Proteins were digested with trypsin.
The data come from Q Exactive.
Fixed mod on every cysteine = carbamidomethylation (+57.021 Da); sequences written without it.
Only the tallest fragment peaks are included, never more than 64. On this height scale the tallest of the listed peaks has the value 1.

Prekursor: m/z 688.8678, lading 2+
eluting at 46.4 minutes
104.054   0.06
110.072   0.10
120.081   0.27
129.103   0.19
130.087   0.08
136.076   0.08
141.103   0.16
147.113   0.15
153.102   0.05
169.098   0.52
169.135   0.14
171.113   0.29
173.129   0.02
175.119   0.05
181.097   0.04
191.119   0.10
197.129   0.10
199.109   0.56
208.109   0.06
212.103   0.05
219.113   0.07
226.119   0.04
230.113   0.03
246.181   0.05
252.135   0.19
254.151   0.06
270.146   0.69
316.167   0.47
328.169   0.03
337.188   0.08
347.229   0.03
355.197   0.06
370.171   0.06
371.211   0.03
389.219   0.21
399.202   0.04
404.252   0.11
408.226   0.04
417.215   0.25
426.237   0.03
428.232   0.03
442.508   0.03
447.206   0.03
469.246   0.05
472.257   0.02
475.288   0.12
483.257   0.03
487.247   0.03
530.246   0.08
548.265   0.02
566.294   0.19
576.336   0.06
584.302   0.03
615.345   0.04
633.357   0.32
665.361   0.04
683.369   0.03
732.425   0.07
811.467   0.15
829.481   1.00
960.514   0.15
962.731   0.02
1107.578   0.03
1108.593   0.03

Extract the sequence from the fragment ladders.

Neutral mass 1375.721 Da (precursor m/z 688.8678, 2+).

y ions, from the C-terminus, starting at water plus a proton (19.018):
y1 147.113: +128.095 = K
y2 246.181: +99.068 = V
y3 347.229: +101.048 = T
y4 404.252: +57.023 = G
y5 475.288: +71.036 = A
y6 576.336: +101.048 = T
y7 633.357: +57.021 = G
y8 732.425: +99.068 = V
y9 829.481: +97.056 = P
y10 960.514: +131.033 = M
y11 1107.578: +147.064 = F
Subtract the last y ion from the whole peptide (MH+): 269.15 = a gap, not read here

The b series goes from the N-terminus, and its starting value is a proton (1.007):
b2 199.109: +198.102 = tentatively P + T, order unknown
b3 270.146: +71.037 = A
b4 417.215: +147.069 = F

Reading, N- to C-terminus: <gap 198.102>AFMPVGTAGTVK (unresolved stretches are given as masses).

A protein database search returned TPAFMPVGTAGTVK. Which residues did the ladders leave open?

TP weighs 198.100, for the gap of 198.102.
Peptide mass: 1375.717 Da (calculated).

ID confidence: confident, 99%
Ions assigned: 829.481 y(9), 270.146 b(3), 199.109 b(2), 169.098 internal PA, 316.167 internal PAF, 633.357 y(7), 171.113 a(2), 120.081 imm(F), 417.215 b(4), 389.219 a(4), 129.103 y(1)-H2O, 252.135 b(3)-H2O, 141.103 internal PA-CO, 147.113 y(1), 960.514 y(10), 811.467 y(9)-H2O, 169.135 internal PV-CO, 475.288 y(5), 404.252 y(4), 197.129 internal PV, 191.119 internal AF-CO, 530.246 b(5)-H2O, 130.087 y(1)-NH3, 219.113 internal AF, 732.425 y(8), 355.197 internal PVGT, 104.054 imm(M), 254.151 internal PVG, 576.336 y(6), 246.181 y(2), 212.103 internal GTA-H2O, 615.345 y(7)-H2O, 181.097 b(2)-H2O, 399.202 b(4)-H2O, 347.229 y(3), 426.237 internal PVGTA, 328.169 internal MPV, 230.113 internal GTA, 1107.578 y(11), 447.206 internal PAFM, 483.257 internal PVGTAG, 472.257 y(10)-NH3 2+